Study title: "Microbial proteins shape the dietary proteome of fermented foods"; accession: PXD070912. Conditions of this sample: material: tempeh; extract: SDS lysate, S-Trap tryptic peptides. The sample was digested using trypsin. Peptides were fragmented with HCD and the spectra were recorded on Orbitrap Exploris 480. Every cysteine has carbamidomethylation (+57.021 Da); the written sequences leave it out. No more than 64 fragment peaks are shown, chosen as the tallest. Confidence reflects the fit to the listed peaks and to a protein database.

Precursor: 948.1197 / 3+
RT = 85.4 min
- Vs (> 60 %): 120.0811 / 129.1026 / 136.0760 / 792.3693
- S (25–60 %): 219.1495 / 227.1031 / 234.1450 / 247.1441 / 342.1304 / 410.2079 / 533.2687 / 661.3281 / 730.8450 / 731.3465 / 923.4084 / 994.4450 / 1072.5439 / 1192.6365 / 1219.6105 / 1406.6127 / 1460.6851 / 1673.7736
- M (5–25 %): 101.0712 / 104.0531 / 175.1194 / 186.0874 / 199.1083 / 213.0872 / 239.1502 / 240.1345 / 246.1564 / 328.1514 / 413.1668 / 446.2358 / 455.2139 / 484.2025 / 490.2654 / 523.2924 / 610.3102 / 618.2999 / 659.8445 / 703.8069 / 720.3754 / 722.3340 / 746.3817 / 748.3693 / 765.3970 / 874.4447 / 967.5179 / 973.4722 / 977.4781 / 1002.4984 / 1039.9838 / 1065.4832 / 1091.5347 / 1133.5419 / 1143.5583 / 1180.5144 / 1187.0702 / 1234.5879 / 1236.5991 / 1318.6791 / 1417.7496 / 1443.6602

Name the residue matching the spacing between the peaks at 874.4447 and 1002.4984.
They sit 128.0537 apart, and that matches glutamine (Q) (residue mass 128.0586).

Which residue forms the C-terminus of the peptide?
Serine (S)

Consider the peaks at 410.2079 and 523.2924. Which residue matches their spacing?
Spacing 113.0845 -> leucine or isoleucine (L/I), residue mass 113.0841.

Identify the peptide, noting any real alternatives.
VFYLAGNPDIEYPETMQQQQQQKS [99%]

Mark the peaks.
234.1450	y2
490.2654	y4
746.3817	y6
874.4447	y7
1002.4984	y8
1133.5419	y9
1234.5879	y10
1460.6851	y12
730.8450	y12(2+)
247.1441	b2
410.2079	b3
523.2924	b4
765.3970	b7
977.4781	b9
1219.6105	b11
1443.6602	y12-NH3
722.3340	y12-NH3(2+)
748.3693	b7-NH3
1072.5439	b10-H2O
219.1495	a2
199.1083	internal PE-CO
213.0872	internal PD
227.1031	internal PE
328.1514	internal PET
455.2139	internal PDIE
101.0712	imm. Q
104.0531	imm. M
120.0811	imm. F
136.0760	imm. Y
731.3465	y12(2+) 13C